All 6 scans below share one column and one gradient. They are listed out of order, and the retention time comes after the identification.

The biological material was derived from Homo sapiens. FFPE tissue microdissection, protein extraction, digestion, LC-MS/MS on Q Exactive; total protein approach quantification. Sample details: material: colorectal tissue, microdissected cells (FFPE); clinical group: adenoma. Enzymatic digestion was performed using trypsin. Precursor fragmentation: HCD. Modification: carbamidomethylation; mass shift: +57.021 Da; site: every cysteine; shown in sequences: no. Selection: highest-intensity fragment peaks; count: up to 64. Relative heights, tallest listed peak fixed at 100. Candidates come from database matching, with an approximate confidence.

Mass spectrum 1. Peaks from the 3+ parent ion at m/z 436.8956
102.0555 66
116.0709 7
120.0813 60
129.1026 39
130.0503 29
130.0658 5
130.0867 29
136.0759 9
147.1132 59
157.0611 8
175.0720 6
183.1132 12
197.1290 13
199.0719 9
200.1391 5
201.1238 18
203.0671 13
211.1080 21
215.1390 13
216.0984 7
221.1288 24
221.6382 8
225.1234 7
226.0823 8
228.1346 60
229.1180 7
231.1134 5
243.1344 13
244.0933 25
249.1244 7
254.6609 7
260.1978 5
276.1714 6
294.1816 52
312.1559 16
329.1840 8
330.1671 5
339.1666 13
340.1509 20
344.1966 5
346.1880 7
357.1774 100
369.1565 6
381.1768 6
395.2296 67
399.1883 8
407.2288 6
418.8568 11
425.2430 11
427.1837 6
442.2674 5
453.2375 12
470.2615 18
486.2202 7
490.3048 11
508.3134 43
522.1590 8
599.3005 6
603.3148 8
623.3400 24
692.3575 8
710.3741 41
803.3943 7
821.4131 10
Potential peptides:
1) LNELESDLTFK, firm
Annotation:
102.0555,imm(E)
120.0813,imm(F)
129.1026,y1-H2O
130.0867,y1-NH3
147.1132,y1
175.0720,int(SD-CO)
197.1290,int(LT-H2O)
200.1391,a2
201.1238,int(DL-CO)
203.0671,int(SD)
211.1080,b2-NH3
215.1390,int(LT)
216.0984,int(NE-CO)
221.1288,int(TF-CO)
225.1234,int(EL-H2O)
226.0823,int(NE-H2O)
228.1346,b2
229.1180,int(DL)
231.1134,int(TF-H2O)
243.1344,int(EL)
244.0933,int(NE)
249.1244,int(TF)
254.6609,y4++
276.1714,y2-H2O
294.1816,y2
312.1559,int(LES-H2O)
329.1840,a3
330.1671,int(LES)
339.1666,b3-H2O
340.1509,b3-NH3
357.1774,b3
395.2296,y3
442.2674,a4
453.2375,b4-NH3
470.2615,b4
486.2202,int(NELE)
490.3048,y4-H2O
508.3134,y4
599.3005,b5
623.3400,y5
692.3575,y6-H2O
710.3741,y6
821.4131,y7-H2O
Eluted at 132.9 min

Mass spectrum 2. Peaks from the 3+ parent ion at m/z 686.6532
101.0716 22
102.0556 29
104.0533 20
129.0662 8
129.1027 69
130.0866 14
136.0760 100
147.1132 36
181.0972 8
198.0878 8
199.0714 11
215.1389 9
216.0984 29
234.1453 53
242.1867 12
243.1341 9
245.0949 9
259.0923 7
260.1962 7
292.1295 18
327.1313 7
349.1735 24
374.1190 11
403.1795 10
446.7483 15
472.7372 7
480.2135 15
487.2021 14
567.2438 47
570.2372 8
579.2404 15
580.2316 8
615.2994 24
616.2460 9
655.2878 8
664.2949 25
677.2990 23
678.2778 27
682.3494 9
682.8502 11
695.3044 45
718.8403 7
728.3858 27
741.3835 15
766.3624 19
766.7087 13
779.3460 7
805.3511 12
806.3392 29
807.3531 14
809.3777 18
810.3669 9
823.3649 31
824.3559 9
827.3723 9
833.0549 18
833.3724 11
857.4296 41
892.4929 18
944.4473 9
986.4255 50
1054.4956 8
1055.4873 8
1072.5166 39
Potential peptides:
1) KIN(+0.98)EELESQYQQSMDSK, firm
Annotation:
101.0716,imm(Q)
102.0556,imm(E)
104.0533,imm(M)
129.1027,y1-H2O
130.0866,y1-NH3
136.0760,imm(Y)
147.1132,y1
198.0878,int(SQ-H2O)
215.1389,int(EL-CO)
216.0984,int(SQ)
234.1453,y2
242.1867,b2
243.1341,int(EL)
259.0923,int(EE)
292.1295,int(QY)
349.1735,y3
374.1190,int(N(+0.98)EE)
403.1795,y7-H2O++
472.7372,b8++
480.2135,y4
487.2021,int(IN(+0.98)EE)
567.2438,y5
615.2994,b5
677.2990,y6-H2O
678.2778,y6-NH3
695.3044,y6
728.3858,b6
805.3511,y7-H2O
806.3392,y7-NH3
823.3649,y7
857.4296,b7
986.4255,y8
1055.4873,b9-NH3
1072.5166,b9
Eluted at 98.4 min

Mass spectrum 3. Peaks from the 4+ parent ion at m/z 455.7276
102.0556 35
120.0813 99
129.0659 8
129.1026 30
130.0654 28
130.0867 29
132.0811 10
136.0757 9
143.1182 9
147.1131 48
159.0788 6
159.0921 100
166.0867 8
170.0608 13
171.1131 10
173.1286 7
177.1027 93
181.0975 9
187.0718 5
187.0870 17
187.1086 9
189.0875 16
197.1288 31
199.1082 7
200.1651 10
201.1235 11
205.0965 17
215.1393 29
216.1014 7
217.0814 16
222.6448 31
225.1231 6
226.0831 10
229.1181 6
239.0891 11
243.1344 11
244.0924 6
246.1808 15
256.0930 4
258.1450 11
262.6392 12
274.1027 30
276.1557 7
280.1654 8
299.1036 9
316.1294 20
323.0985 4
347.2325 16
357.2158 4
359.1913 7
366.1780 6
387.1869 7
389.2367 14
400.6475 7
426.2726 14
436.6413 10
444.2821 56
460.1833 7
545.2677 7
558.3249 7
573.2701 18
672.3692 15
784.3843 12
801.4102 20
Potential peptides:
1) GFSEGLWEIENNPTVK, firm
Annotation:
102.0556,imm(E)
120.0813,imm(F)
129.1026,y1-H2O
130.0867,y1-NH3
143.1182,int(GL-CO)
147.1131,y1
159.0921,imm(W)
171.1131,int(GL)
173.1286,int(TV-CO)
177.1027,a2
181.0975,int(PT-H2O)
187.0718,int(EG)
187.0870,b2-H2O
189.0875,int(SE-CO)
199.1082,int(PT)
201.1235,int(TV)
205.0965,b2
215.1393,int(EI-CO)
217.0814,int(SE)
222.6448,y4++
225.1231,int(EI-H2O)
226.0831,int(EN-H2O)
243.1344,int(EI)
244.0924,int(EN)
246.1808,y2
256.0930,int(SEG-H2O)
274.1027,int(SEG)
316.1294,int(WE)
347.2325,y3
387.1869,int(SEGL)
426.2726,y4-H2O
444.2821,y4
460.1833,b5-H2O
558.3249,y5
573.2701,b6-H2O
672.3692,y6
784.3843,y7-NH3
801.4102,y7
Eluted at 160.7 min

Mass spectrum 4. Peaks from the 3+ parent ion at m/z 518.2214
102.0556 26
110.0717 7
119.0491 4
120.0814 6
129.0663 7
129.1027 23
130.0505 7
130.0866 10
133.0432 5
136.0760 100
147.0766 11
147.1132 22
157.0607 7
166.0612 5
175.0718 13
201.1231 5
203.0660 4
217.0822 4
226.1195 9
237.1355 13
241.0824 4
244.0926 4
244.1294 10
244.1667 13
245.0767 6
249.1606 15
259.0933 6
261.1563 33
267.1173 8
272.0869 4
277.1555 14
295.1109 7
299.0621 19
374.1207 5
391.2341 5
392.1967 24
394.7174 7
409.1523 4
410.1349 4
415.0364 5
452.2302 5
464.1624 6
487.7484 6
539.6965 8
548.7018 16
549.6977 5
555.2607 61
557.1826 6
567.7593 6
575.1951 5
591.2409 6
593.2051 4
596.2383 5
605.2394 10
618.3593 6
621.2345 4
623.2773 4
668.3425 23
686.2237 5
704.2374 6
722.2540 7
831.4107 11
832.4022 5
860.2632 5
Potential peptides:
1) SSSSDEEYIYMNK, firm
Annotation:
102.0556,imm(E)
129.1027,y1-H2O
130.0866,y1-NH3
136.0760,imm(Y)
147.0766,a2
147.1132,y1
157.0607,b2-H2O
175.0718,b2
203.0660,int(SD)
217.0822,int(DE-CO)
241.0824,int(EE-H2O)
244.0926,b3-H2O
244.1294,y2-NH3
245.0767,int(DE)
249.1606,int(YI-CO)
259.0933,int(EE)
261.1563,y2
267.1173,int(YM-CO)
277.1555,int(YI)
295.1109,int(YM)
374.1207,int(DEE)
392.1967,y3
409.1523,int(YMN)
464.1624,b5
555.2607,y4
575.1951,b6-H2O
593.2051,b6
668.3425,y5
704.2374,b7-H2O
722.2540,b7
831.4107,y6
Eluted at 87.4 min

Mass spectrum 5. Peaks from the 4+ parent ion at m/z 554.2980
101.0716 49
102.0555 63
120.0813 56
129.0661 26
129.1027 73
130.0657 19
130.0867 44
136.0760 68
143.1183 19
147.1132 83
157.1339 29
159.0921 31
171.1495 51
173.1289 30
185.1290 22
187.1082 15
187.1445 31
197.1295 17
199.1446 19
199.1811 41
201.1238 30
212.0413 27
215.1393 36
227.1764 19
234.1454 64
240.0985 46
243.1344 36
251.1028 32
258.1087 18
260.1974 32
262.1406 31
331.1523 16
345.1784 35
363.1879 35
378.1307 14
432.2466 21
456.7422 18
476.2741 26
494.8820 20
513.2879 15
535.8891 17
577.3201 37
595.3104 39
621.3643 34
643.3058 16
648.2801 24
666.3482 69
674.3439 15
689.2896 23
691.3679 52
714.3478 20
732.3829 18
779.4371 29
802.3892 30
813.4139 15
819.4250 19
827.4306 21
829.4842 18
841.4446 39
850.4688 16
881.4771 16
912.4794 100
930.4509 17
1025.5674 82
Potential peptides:
1) VVERELDALLEQQNTIESK, firm
Annotation:
101.0716,imm(Q)
102.0555,imm(E)
129.1027,y1-H2O
130.0867,y1-NH3
147.1132,y1
171.1495,a2
199.1446,b2
234.1454,y2
345.1784,y3-H2O
363.1879,y3
456.7422,b8++
476.2741,y4
513.2879,b9++
577.3201,y5
595.3104,y10++
674.3439,y6-NH3
691.3679,y6
802.3892,y7-NH3
819.4250,y7
841.4446,b7
912.4794,b8
930.4509,y8-NH3
1025.5674,b9
Eluted at 150.4 min

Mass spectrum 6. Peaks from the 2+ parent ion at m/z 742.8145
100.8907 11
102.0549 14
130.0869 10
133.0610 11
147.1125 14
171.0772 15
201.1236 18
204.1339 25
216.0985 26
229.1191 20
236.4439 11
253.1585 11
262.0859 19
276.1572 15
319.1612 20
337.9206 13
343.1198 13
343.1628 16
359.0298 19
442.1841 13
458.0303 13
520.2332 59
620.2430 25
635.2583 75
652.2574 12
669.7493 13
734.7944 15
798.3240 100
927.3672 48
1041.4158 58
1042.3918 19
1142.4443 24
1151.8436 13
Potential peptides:
1) LDNTNEYN(+0.98)SNDGK, good
2) LDNTNEYNSN(+0.98)DGK, speculative
Annotation for the first candidate:
102.0549,imm(E)
130.0869,y1-NH3
147.1125,y1
201.1236,a2
204.1339,y2
216.0985,int(NT)
229.1191,b2
319.1612,y3
343.1628,b3
520.2332,y5
620.2430,y11-NH3++
635.2583,y6
798.3240,y7
927.3672,y8
1041.4158,y9
1142.4443,y10
Eluted at 38.5 min